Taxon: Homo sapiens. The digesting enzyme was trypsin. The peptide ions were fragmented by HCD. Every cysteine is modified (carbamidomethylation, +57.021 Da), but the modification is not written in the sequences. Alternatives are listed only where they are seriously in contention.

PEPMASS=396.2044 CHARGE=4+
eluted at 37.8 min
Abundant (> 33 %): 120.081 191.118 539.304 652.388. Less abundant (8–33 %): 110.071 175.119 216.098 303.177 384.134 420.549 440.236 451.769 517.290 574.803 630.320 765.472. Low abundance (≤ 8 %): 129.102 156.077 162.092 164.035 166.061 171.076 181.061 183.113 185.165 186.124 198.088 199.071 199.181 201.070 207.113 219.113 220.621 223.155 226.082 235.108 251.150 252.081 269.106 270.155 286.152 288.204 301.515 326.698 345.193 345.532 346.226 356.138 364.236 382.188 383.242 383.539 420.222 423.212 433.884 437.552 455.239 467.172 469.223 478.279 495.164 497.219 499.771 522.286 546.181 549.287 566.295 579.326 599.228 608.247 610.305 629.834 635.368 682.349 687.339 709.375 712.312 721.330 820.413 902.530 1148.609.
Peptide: AFSQN[Deamidated]MHLIVHQR
Conf.: firm, 98%
PTMs: deamidation on N5
Molecular formula: C69H108N22O19S
Theoretical neutral mass: 1580.7882 Da
Precursor error: +0.2 ppm
Intensity explained: 83%
Backbone bonds with an ion: 10 of 12
Organism: Homo sapiens
Precursor neutral mass: 1580.788 Da
Order taken from the database: A1-F2, S3-Q4
Marked peaks:
imm F 120.081
a2 191.118
y5 652.388
y4 539.304
y6 765.472
y3 440.236
y9 2+ 574.803
y7 2+ 451.769
imm H 110.071
y8 2+ 517.290
y10-NH3 2+ 630.320
y2 303.177
y1 175.119
N[Deamidated]MH internal 384.134
SQ internal 216.098
HL internal 251.150
N[Deamidated]MHL internal 497.219
b2 219.113
y7 902.530
MH internal 269.106
y3 2+ 220.621
y11 2+ 682.349
FS-CO internal 207.113
HL-CO internal 223.155
MHL internal 382.188
y9-NH3 2+ 566.295
y5 2+ 326.698
y7 3+ 301.515
y6 2+ 383.242
y8 3+ 345.193
y4 2+ 270.155
y2-NH3 286.152
y5-NH3 635.368
y3-NH3 423.212
y9 3+ 383.539
SQ-H2O internal 198.088
HLI internal 364.236
FS internal 235.108
IVHQ internal 478.279
y11 3+ 455.239